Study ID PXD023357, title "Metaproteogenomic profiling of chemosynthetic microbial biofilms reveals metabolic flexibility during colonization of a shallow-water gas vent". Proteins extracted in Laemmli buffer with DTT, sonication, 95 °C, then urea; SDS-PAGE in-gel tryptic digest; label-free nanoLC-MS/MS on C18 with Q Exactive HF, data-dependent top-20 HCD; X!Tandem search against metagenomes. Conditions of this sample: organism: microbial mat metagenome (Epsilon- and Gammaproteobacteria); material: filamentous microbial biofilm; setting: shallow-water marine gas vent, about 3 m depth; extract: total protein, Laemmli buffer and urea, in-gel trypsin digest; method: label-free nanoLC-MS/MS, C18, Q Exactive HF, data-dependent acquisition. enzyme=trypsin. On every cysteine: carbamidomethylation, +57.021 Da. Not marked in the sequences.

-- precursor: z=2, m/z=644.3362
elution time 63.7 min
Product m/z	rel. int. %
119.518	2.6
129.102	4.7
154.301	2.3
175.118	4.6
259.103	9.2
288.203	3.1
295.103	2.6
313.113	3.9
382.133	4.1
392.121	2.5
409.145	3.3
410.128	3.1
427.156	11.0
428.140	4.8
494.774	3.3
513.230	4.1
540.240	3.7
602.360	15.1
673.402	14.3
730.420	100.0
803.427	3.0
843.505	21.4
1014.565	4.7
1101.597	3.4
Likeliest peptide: EGSGNIGATNVLR, near certain, 99%
Error: -0.0 ppm | Matched intensity: 85% | Bond coverage: 8 of 12 | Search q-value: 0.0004 | Stretches of unproven order: E1-G2, G4-N5, T9-V11
Assigned peaks:
- 175.118: y1
- 288.203: y2
- 602.360: y5
- 673.402: y6
- 730.420: y7
- 843.505: y8
- 1014.565: y10
- 1101.597: y11
- 313.113: b4-H2O
- 427.156: b5-H2O
- 428.140: b5-NH3
- 540.240: b6-H2O
- 259.103: int. SGN